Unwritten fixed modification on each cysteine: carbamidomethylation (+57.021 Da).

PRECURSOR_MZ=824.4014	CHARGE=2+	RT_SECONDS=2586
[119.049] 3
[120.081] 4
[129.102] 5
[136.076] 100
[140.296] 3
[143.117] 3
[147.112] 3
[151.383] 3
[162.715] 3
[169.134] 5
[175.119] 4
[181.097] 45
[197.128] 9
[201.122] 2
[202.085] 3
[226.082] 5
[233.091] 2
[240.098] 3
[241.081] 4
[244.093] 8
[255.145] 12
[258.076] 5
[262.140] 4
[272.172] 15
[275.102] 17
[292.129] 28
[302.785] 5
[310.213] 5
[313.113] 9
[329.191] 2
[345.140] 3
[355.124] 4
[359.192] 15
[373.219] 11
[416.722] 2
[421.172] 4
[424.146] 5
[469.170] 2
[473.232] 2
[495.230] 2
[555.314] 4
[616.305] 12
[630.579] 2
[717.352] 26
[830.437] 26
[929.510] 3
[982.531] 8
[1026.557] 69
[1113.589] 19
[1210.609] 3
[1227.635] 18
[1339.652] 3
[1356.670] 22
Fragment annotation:
- y1, 175.119
- y2, 272.172
- y3, 373.219
- y5, 616.305
- y6, 717.352
- y7, 830.437
- y8, 929.510
- y9, 1026.557
- y10, 1113.589
- y11, 1227.635
- y12, 1356.670
- b2, 292.129
- b3, 421.172
- y2-NH3, 255.145
- y11-NH3, 1210.609
- y12-NH3, 1339.652
- b2-NH3, 275.102
- internal PV-CO, 169.134
- internal PV, 197.128
- internal EN-H2O, 226.082
- internal EN, 244.093
- internal PVI, 310.213
- internal TNE, 345.140
- immonium Y, 136.076
Suggested sequence: YQENSPVITNETPR
How sure: 99%
Modifications: none | Chemical formula: C70H110N20O26 | Precursor mass error: -1.1 ppm | Bond coverage: 11 of 13 | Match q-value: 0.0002 | Protein's organism: Saccharomyces cerevisiae | Observed mass: 1646.788 Da | Cleavage: one end was not made by the enzyme | Residues the ladder does not order: Y1-Q2, N10-E11

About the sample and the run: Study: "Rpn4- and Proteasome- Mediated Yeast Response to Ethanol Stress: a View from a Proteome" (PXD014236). Species: Saccharomyces cerevisiae. Conditions of this sample: medium: YPD. enzyme=trypsin. Mass spectrometer used: Q Exactive HF.